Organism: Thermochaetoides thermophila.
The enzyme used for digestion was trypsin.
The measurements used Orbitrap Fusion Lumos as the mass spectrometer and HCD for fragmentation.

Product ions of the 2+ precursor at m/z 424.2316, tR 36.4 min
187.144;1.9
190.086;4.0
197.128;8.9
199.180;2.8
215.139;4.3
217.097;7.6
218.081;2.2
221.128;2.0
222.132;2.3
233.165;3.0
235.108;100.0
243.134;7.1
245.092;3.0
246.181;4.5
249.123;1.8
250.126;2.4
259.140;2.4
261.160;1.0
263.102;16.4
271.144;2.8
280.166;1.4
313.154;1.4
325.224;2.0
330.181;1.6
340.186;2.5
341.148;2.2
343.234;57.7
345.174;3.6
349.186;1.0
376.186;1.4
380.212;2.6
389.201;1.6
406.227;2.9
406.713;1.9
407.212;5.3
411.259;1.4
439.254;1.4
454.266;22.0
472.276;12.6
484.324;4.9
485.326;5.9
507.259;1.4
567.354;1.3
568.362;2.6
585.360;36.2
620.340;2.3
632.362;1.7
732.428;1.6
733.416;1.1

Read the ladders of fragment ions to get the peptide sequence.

The precursor at m/z 424.2316 with charge 2+ has a neutral mass of 846.449 Da.

From the C-terminus, the y series, with water plus one proton (19.018) as its origin:
y2 246.181: +227.163 = a mass that would fit K + V
y3 343.234: +97.053 = P
y4 472.276: +129.042 = E
y5 585.360: +113.084 = L/I
y6 732.428: +147.068 = F
Gap between the last y ion and the whole peptide (MH+): 115.03 = D

Starting from a proton (1.007), the b series reads from the N-terminus:
b2 263.102: +262.095 = a mass that would fit D + F, or M + M
b3 376.186: +113.084 = L/I

Reading, N- to C-terminus: DFLEP{227.163} (unresolved stretches are given as masses). Mass does not tell L from I, so L stands for either.

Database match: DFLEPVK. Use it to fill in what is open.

VK weighs 227.163, for the gap of 227.163.
Calculated mass 846.449 Da; observed 846.449 Da.

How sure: 99%
Explained peaks:
* 197.13 = internal-PV
* 215.14 = internal-LE-CO
* 233.17 = internal-FL-CO
* 235.11 = a2
* 243.13 = internal-LE
* 245.09 = b2-H2O
* 246.18 = y2
* 261.16 = internal-FL
* 263.10 = b2
* 325.22 = y3-H2O
* 340.19 = internal-LEP
* 343.23 = y3
* 376.19 = b3
* 439.25 = internal-LEPV
* 454.27 = y4-H2O
* 472.28 = y4
* 567.35 = y5-H2O
* 585.36 = y5
* 732.43 = y6